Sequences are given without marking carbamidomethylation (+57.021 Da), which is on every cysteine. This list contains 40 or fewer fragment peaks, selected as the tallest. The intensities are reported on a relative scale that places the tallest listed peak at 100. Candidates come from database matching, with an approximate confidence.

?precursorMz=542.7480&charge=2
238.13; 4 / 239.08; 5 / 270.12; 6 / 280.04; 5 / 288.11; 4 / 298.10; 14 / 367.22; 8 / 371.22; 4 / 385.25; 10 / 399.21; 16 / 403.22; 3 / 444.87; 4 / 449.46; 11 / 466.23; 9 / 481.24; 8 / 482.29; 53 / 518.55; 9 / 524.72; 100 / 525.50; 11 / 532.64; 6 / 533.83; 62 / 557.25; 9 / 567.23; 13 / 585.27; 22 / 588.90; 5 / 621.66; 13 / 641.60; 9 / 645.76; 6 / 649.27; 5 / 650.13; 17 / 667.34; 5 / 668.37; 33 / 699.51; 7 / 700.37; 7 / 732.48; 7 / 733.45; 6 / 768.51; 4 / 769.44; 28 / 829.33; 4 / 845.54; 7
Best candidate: EWTWDESK[+4.0251], very strong, 99%
Mods: a SILAC label on K8; Formula: C49H61[2H]4N11O17; Backbone bonds with an ion: 5 of 7; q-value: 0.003; Protein's organism: Homo sapiens
Ions assigned: 238.13 is y(2), 288.11 is a(2), 298.10 is b(2)-H2O, 367.22 is y(3), 385.25 is y(6)++, 399.21 is b(3)-H2O, 482.29 is y(4), 533.83 is precursor-H2O++, 585.27 is b(4)-H2O, 668.37 is y(5), 769.44 is y(6), 829.33 is b(6)-H2O

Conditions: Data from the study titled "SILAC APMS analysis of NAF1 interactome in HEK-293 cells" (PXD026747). In terms of species, the sample is from Homo sapiens. The sample: strain: Flp-In T-REx 293; material: cells; time: 3 h induction. The protease here was trypsin. Tandem mass spectra were obtained on LTQ Orbitrap Elite. Fragment tolerance: 0.5 m/z.